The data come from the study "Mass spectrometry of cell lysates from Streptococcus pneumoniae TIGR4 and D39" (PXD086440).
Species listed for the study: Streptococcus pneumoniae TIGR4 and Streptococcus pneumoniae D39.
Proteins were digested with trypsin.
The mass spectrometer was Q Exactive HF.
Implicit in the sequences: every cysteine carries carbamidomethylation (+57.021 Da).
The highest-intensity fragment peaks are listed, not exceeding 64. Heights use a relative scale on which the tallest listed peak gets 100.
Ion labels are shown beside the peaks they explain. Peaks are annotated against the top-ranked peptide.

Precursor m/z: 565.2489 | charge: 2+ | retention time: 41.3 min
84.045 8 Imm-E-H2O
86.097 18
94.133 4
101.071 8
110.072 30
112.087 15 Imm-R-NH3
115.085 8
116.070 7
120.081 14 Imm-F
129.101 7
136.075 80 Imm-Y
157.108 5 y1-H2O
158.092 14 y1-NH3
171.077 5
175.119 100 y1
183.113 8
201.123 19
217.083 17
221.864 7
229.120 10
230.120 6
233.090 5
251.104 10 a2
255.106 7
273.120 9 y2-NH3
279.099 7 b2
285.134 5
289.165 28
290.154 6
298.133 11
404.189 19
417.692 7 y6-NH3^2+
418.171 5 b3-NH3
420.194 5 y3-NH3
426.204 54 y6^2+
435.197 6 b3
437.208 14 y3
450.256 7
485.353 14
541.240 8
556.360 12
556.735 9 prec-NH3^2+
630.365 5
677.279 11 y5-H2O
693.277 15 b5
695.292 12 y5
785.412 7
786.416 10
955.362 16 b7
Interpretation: YDREEFDR
Posterior probability: 0.95
Other candidates: none in contention
PTMs: none
Molecular formula: C48H68N14O18
Precursor error: -0.3 ppm
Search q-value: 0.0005
Protein: Glucose-6-phosphate isomerase (pgi, Q04IA2)
Residues: 55-62
Precursor neutral mass: 1128.483 Da
Order not shown by the fragments: Y1-D2, F6-D7